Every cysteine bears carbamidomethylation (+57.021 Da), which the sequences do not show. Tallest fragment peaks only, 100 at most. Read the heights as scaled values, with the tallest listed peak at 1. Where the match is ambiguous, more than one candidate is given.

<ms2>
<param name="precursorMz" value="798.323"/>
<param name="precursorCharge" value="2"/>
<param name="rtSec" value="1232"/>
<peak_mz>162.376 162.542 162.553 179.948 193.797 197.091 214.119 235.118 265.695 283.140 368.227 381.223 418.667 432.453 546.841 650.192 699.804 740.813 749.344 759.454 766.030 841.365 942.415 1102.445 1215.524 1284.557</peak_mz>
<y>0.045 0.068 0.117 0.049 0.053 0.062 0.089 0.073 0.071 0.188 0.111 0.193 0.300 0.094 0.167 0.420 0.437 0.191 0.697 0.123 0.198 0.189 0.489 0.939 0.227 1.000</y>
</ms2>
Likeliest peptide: VNS[Phospho]LCTEDESPHK
Assignment confidence: secure, 99%
Formula: C61H99N18O28PS
Neutral mass: 1594.631 Da
Explained peaks: 197.09 (b2-NH3) | 214.12 (b2) | 235.12 (internal PH) | 283.14 (b3-H3PO4) | 381.22 (y3) | 699.80 (y12-H3PO4++) | 841.37 (y7) | 942.42 (y8) | 1102.45 (y9) | 1215.52 (y10) | 1284.56 (y11-H3PO4)

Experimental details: The sample originates from Carassius carassius. The sample: material: brain; extract: phosphopeptides (TiO2 enrichment). The peptides result from digestion with trypsin. The measurements were made on Q Exactive.